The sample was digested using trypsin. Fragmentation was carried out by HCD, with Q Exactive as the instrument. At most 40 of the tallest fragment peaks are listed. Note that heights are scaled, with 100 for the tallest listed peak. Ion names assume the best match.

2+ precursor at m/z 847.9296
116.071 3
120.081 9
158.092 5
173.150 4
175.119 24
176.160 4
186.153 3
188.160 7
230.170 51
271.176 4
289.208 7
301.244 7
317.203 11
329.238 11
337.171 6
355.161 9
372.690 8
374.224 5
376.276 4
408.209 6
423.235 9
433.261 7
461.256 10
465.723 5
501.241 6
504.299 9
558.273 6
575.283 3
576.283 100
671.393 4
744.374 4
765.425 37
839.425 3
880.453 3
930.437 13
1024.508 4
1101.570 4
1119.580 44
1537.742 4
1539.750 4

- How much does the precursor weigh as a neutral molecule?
  The calculation (m/z − 1.00728) × 2 returns 1693.845 Da.

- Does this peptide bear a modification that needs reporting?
  Yes, it has a TMT 6/10/11-plex tag on the N-terminus.

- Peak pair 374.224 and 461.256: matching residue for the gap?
  Between the peaks lies a gap of 87.032, matching serine (S), for which the residue mass is 87.032.

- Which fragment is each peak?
  120.081	Imm-F
158.092	y1-NH3
175.119	y1
230.170	tag ion
271.176	y2-NH3
289.208	a1
317.203	b1
355.161	internal-DPAA
374.224	b2
433.261	a3
461.256	b3
504.299	y4-H2O
558.273	b4-H2O
576.283	b4
744.374	b6
765.425	y7
839.425	precursor-NH3(2+)
880.453	y8
930.437	b8
1101.570	y11-H2O
1119.580	y11

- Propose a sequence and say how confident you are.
  [+229.1629]-SGSDPAADAATSFLR
Confidence in the match: very strong
Other possibilities: none close

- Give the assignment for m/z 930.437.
  Assignment for m/z 930.437: b8, i.e. the first 8 residues (SGSDPAAD), charge 1+.